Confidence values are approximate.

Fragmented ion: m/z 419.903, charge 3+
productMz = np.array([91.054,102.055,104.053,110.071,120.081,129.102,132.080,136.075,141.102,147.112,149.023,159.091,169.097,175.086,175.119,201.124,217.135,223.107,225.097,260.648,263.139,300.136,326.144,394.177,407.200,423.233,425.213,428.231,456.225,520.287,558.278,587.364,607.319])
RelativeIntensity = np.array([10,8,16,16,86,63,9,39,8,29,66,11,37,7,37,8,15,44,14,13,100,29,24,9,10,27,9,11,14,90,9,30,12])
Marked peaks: y1 (175.119) | y3 (423.233) | y4 (520.287) | y4^2 (260.648) | b2 (225.097) | b3 (326.144) | b4 (425.213) | b4-H2O (407.200) | b6-H2O (607.319) | Imm-H (110.071) | Imm-F (120.081)
Proposed sequence: SHTVISLPTFR - firm, 99%
Calculated monoisotopic mass: 1256.6877 Da
Bond coverage: 6 of 10
Observed mass: 1256.687 Da
Stretches of unproven order: S1-H2, I5-L7, T9-F10

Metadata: The digestion used trypsin. Mass spectrometer used: Q Exactive Plus.